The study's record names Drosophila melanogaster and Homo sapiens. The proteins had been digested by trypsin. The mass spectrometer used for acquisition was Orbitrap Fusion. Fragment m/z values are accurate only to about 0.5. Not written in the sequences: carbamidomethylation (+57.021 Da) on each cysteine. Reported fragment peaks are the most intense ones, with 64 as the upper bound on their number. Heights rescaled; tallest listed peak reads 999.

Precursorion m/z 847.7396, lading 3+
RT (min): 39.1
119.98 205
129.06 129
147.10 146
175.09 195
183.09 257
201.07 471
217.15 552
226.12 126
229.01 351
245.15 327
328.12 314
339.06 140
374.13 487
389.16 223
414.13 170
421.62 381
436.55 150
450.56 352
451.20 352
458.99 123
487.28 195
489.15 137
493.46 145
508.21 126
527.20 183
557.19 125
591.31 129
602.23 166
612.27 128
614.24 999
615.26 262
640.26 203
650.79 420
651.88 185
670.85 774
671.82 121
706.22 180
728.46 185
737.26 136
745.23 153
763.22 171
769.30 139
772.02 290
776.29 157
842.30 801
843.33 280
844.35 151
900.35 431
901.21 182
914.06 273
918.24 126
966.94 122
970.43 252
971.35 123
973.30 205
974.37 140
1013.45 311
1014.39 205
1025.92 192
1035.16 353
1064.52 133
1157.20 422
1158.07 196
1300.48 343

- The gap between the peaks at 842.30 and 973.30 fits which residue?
  The residue mass of methionine (M) is 131.04, which matches the gap of 131.00.

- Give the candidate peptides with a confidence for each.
  IDPFEIFEHLPDDMPMPQLEK
Probability correct: 0.99

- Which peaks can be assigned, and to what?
  immonium F (119.98), y1-H2O+ (129.06), y1+ (147.10), a2+ (201.07), b2+ (229.01), y3+ (389.16), y7++ (421.62), y8++ (487.28), b5+ (602.23), b10-H2O++ (612.27), y5+ (614.24), y5+ iso1 (615.26), y11++ (650.79), y6+ (745.23), y7+ (842.30), y7+ iso1 (843.33), y15++ (914.06), y16++ (970.43), y8+ (973.30), y8+ iso1 (974.37), b17++ (1013.45), y17-H2O++ (1025.92), y17++ (1035.16), y19++ (1157.20), y11+ (1300.48)